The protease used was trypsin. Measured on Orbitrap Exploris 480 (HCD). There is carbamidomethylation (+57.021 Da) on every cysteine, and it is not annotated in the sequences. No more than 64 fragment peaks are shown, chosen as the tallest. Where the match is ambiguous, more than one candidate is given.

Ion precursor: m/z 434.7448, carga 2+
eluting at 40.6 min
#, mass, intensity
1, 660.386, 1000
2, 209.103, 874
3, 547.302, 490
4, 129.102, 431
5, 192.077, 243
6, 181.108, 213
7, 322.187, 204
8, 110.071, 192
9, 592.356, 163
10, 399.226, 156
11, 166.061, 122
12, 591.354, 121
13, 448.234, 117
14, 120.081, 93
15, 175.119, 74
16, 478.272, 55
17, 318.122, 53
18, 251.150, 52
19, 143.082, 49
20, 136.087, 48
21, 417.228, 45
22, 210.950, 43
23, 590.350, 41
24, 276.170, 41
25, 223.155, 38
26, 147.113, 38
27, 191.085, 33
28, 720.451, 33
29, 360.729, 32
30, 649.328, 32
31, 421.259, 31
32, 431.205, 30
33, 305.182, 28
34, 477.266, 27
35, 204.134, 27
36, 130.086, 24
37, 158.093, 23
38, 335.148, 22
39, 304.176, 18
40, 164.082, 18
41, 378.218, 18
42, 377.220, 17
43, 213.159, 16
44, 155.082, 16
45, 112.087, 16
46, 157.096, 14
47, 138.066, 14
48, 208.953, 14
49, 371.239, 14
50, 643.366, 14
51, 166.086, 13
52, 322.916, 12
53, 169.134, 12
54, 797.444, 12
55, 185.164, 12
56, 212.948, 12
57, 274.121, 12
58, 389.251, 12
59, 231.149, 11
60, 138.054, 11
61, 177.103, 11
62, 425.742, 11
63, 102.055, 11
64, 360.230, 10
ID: AHLVICR
Posterior probability: 0.99
Formula: C37H65N13O9S; Theoretical neutral mass: 867.4749 Da; Precursor mass error: +0.2 ppm; Intensity explained: 64%; Bonds covered: 6 of 6; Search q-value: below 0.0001; Measured neutral mass: 867.475 Da; Order taken from the database: none
Fragment assignments:
ion	m/z
imm H	110.071
imm R-NH3	112.087
y_1-NH3	158.093
y_1	175.119
a_2	181.108
int. LV-CO	185.164
b_2	209.103
int. LV	213.159
int. HL-CO	223.155
int. HL	251.150
int. IC	274.121
b_3-H2O	304.176
y_2-NH3	318.122
b_3	322.187
y_2	335.148
y_6 2+	399.226
b_4	421.259
p-H2O 2+	425.742
y_3-NH3	431.205
y_3	448.234
y_4	547.302
y_5	660.386
y_6	797.444
Probable co-eluting peptide: FKITATGK (2+, m/z 433.26): y_1 147.113, y_2 204.134, b_2 276.170, y_3 305.182, b_3 389.251, y_5 477.266, y_6 590.350